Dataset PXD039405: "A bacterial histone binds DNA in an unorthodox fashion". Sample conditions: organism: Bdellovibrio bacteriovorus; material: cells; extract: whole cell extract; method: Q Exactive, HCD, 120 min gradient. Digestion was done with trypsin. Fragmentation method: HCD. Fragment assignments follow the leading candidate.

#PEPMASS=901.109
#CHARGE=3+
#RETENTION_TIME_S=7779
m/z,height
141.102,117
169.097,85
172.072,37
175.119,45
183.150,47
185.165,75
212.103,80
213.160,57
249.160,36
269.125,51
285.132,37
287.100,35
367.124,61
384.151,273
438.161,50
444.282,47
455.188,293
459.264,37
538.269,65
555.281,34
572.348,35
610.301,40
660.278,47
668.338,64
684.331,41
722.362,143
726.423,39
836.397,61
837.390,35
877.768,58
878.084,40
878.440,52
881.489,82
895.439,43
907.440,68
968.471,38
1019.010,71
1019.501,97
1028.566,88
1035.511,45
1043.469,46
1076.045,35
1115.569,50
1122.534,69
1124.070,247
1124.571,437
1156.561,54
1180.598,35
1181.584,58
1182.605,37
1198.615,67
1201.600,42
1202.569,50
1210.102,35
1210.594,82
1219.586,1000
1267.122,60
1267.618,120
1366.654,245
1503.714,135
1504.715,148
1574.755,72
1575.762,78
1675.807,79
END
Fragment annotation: y_1 +R at 175.119, y_5 at 722.362, y_6 +N at 836.397, y_7 +A at 907.440, y_8 +Q at 1035.511, y_9 +S at 1122.534, y_10 +P at 1219.586, y_10++ at 610.301, y_11 +F at 1366.654, y_12 +H at 1503.714, y_13 +A at 1574.755, y_14 +T at 1675.807, y_16++ +FL at 968.471, y_17++ +T at 1019.010, y_19++ +PI at 1124.070, y_20++ +D at 1181.584, y_21++ +G at 1210.102, y_22++ +N at 1267.122, b_2 +AP at 169.097, b_5 +NGD at 455.188, b_12 at 1198.615, b_13++ +H at 668.338, y_10-NH3 at 1202.569, y_19-NH3++ at 1115.569, b_5-NH3 at 438.161, b_12-H2O at 1180.598, a_2 at 141.102, p-NH3+++ at 895.439, int NG at 172.072, int PN at 212.103, int PNG at 269.125, int NGD at 287.100, int PNGD at 384.151, int PITF at 459.264, int PITFL at 572.348, y_19++ isotope at 1124.571, y_21++ isotope at 1210.594, y_22++ isotope at 1267.618, y_12 isotope at 1504.715, y_13 isotope at 1575.762
Putative peptide: APNGDPITFLTAHFPSQANPTYWR
Chance of being right: 99%
Monoisotopic mass: 2700.3085 Da | Matched intensity: 79% | Source protein: Endonuclease/exonuclease/phosphatase domain-containing protein (B9G79_07425, A0A1Z3N7I2) | Taxon: Bdellovibrio bacteriovorus | Order taken from the database: A1-P2, P6-I7, F9-L10, P20-W23